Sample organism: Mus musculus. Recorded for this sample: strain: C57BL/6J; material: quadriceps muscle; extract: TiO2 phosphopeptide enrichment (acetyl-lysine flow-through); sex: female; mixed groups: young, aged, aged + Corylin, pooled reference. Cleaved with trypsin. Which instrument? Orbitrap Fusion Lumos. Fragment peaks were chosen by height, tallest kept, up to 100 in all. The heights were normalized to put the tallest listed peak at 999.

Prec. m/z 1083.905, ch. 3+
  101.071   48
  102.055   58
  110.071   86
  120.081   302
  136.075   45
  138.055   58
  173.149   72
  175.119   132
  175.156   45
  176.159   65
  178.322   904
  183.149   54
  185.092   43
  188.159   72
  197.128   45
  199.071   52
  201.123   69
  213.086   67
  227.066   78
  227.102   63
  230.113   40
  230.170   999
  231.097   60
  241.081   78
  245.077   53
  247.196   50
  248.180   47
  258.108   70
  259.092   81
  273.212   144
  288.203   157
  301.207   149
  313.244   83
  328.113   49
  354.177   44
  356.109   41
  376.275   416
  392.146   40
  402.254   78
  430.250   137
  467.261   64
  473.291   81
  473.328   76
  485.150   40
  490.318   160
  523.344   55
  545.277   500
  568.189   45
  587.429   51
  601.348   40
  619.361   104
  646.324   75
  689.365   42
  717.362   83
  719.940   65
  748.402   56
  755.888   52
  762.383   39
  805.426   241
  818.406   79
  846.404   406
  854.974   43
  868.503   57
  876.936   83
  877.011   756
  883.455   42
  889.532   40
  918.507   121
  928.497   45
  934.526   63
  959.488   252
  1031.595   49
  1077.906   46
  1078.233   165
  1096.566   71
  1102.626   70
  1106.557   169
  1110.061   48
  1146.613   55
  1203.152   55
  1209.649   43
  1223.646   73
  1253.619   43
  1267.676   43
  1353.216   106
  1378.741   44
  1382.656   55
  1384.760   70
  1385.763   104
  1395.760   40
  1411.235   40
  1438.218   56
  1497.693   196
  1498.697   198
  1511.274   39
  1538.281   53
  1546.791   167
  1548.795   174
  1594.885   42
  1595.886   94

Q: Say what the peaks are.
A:
- 376.275: y1+
- 490.318: y2+
- 619.361: y3+
- 748.402: y4+
- 805.426: y5+
- 918.507: y6+
- 1031.595: y7+
- 1102.626: y8+
- 1384.760: y11+
- 877.011: y14++
- 934.526: y15++
- 1353.216: y22++
- 301.207: b1+
- 430.250: b2+
- 545.277: b3+
- 646.324: b4+
- 717.362: b5+
- 846.404: b6+
- 959.488: b7+
- 1106.557: b8+
- 1253.619: b9+
- 1382.656: b10+
- 1497.693: b11+
- 876.936: b13++
- 1110.061: b18++
- 473.291: y2-NH3+
- 601.348: y3-H2O+
- 868.503: y14-NH3++
- 273.212: a1+
- 402.254: a2+
- 689.365: a5+
- 818.406: a6+
- 1077.906: precursor-H2O+++
- 1078.233: precursor-NH3+++
- 231.097: EE-CO internal
- 241.081: EE-H2O internal
- 245.077: Q[Deamidated]D internal
- 259.092: EE internal
- 354.177: PANA internal
- 392.146: FED internal
- 467.261: PANAL internal
- 102.055: imm E
- 120.081: imm F
- 230.170: whole tag
- 1385.763: y11+ 13C
- 1498.697: b11+ 13C

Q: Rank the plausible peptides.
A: [TMT6plex]-AQ[Deamidated]DTAELFFEDVRLPANALLGEENK[TMT6plex] (prob. 0.99)

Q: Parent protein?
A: Long-chain specific acyl-CoA dehydrogenase, mitochondrial (Acadl, P51174), residues 255 to 279.